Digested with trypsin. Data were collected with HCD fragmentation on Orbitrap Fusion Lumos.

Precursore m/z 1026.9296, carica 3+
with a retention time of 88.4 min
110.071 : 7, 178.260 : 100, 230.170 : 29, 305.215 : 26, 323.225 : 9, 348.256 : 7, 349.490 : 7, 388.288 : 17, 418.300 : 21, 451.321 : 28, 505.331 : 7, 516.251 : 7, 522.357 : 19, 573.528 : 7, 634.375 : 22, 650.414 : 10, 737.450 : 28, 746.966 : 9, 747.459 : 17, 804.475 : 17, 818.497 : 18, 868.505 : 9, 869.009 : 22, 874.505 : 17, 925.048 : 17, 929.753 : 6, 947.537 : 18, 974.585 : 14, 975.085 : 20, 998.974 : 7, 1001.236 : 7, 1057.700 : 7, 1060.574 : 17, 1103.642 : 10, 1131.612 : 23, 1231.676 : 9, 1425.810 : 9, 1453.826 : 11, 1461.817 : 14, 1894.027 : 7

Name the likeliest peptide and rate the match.
1. [+304.2071]-LSEIAELK[+304.2071]DQLVAGEHSQAK[+304.2071] (confidence 0.99)

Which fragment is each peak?
immonium H at 110.071; tag ion at 305.215; b1 at 418.300; y1 at 451.321; b2 at 505.331; y2 at 522.357; b3 at 634.375; y3 at 650.414; y4 at 737.450; b8 2+ at 746.966; b4 at 747.459; b9 2+ at 804.475; b5 at 818.497; b10 2+ at 868.505; y5 at 874.505; b11 2+ at 925.048; b6 at 947.537; b12 2+ at 974.585; b12 2+ isotope at 975.085; y7 at 1060.574; y8 at 1131.612

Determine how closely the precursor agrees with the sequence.
Expected m/z 1026.9254; deviation +4.1 ppm.

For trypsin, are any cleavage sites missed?
Total missed: 1 (after K8).

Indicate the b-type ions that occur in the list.
b1, b2, b3, b4, b5, b6, b8, b9, b10, b11 and b12.

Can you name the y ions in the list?
y1, y2, y3, y4, y5, y7 and y8.